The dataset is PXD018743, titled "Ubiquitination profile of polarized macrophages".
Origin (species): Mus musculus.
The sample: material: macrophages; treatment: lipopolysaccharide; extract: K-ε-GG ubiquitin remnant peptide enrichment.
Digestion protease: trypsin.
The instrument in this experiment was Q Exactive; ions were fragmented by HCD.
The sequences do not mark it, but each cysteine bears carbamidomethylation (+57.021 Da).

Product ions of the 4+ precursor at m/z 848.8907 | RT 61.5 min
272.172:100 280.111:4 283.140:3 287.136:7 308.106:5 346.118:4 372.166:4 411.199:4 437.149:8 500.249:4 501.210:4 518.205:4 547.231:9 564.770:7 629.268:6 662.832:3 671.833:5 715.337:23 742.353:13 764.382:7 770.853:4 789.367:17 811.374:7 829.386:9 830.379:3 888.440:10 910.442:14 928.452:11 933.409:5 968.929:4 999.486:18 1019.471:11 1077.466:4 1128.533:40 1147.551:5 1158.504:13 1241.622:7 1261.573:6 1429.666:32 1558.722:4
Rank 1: AYHEQLSVAEITNACFEPANQMVK[GG]CDPR
Est. probability: 99%
Mods: a diglycine remnant of ubiquitin on K24
Calculated mass: 3391.5384 Da
Mass error: -1.4 ppm
Bond coverage: 20 of 27
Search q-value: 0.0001
Measured neutral mass: 3391.534 Da
Residues whose order the peaks leave open: A1-H3, C15-F16, P18-A19, N20-Q21, C25-D26, P27-R28
Peak assignments: y2 = 272.172, y4 = 547.231, y5 = 789.367, y6 = 888.440, y7 = 1019.471, y9 = 1261.573, y11 = 1429.666, y11^2 = 715.337, y12 = 1558.722, y14^2 = 933.409, y15^2 = 968.929, b3 = 372.166, b4 = 501.210, b5 = 629.268, b6 = 742.353, b7 = 829.386, b8 = 928.452, b9 = 999.486, b9^2 = 500.249, b10 = 1128.533, b10^2 = 564.770, b11 = 1241.622, b12^2 = 671.833, b14^2 = 764.382, y12-H2O^2 = 770.853, b7-H2O = 811.374, b8-H2O = 910.442, b12-H2O^2 = 662.832, internal-CF-CO = 280.111, internal-PAN = 283.140, internal-TNA = 287.136, internal-CF = 308.106, internal-NAC = 346.118, internal-PANQ = 411.199, internal-CFE = 437.149, internal-K[GG]CD = 518.205